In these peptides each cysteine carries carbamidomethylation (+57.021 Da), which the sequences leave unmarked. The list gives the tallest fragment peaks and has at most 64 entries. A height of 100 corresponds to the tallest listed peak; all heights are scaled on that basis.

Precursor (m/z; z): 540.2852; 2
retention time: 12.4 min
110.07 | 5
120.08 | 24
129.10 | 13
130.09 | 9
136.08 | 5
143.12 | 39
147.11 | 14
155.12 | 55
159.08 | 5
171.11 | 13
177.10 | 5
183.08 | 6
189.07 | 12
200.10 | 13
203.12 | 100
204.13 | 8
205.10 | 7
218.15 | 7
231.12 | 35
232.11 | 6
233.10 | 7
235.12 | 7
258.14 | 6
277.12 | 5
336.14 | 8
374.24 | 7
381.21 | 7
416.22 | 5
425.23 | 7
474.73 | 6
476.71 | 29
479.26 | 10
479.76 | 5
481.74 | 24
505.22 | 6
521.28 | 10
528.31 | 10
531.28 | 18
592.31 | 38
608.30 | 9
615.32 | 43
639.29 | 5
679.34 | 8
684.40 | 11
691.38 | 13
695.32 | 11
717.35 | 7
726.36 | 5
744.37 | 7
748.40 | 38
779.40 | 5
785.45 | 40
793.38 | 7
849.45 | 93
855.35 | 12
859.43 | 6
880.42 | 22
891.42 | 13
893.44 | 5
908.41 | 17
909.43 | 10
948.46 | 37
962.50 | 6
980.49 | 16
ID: VMTGVAM(ox)GVAK
Confidence: 0.99
Calculated monoisotopic mass: 1078.5515 Da; Intensity explained: 56%; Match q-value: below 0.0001; Measured neutral mass: 1078.556 Da; Residues whose order the peaks leave open: G8-V9
Ion assignments: 129.10 y1-H2O; 130.09 y1-NH3; 143.12 int VA-CO; 147.11 y1; 159.08 int TG; 171.11 int VA; 203.12 a2; 205.10 int MT-CO; 218.15 y2; 231.12 b2; 233.10 int MT; 258.14 int TGV; 374.24 y4; 416.22 y9-H2O++; 425.23 y9++; 481.74 y10-H2O++; 521.28 y5; 528.31 y6-CH4SO; 531.28 p-H2O++; 592.31 y6; 684.40 y8-CH4SO; 691.38 y7; 748.40 y8; 785.45 y9-CH4SO; 849.45 y9; 980.49 y10
Probably co-isolated: MGFEPHAYK (2+), giving 189.07 b2; 336.14 b3; 615.32 y5; 744.37 y6; 948.46 y8

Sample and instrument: Origin (species): Scophthalmus maximus. Experimental condition: material: liver lipid droplets; time: 48 hours post-injection; treatment: PBS injection (control). The sample was digested using trypsin. Instrument: Q Exactive HF (fragmentation by HCD).